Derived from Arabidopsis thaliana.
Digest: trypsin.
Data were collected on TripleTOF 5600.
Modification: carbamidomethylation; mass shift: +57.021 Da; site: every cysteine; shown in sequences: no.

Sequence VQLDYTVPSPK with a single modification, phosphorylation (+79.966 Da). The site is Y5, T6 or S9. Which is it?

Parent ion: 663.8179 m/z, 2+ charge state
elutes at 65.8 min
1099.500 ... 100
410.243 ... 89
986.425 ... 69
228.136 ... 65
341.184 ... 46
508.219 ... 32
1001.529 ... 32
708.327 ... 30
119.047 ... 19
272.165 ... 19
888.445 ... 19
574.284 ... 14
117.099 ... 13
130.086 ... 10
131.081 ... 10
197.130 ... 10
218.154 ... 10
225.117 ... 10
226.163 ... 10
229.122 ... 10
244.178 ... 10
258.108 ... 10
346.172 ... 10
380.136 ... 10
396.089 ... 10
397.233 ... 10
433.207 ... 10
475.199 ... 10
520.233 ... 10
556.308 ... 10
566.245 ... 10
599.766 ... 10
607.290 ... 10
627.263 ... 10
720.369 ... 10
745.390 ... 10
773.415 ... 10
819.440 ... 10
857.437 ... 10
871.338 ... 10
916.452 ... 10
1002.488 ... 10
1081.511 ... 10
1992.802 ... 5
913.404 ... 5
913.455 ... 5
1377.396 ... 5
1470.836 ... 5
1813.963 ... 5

With the modification at S9, the peptide reads VQLDYTVPS(+79.97)PK. Evidence: y_4 at 508.219, y_5 at 607.290 and b_6 at 720.369. Fits S9. Does not fit T6. The ions y_4 at 508.219, y_5 at 607.290 and y_6 at 708.327 fit S9 and not Y5.

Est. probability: 99%
Ions assigned: 130.086 is y_1-NH3, 197.130 is internal-VP, 228.136 is b_2, 410.243 is y_4-H3PO4, 508.219 is y_4, 607.290 is y_5, 708.327 is y_6, 720.369 is b_6, 773.415 is y_7-H3PO4, 819.440 is b_7, 888.445 is y_8-H3PO4, 986.425 is y_8, 1001.529 is y_9-H3PO4, 1081.511 is y_9-H2O, 1099.500 is y_9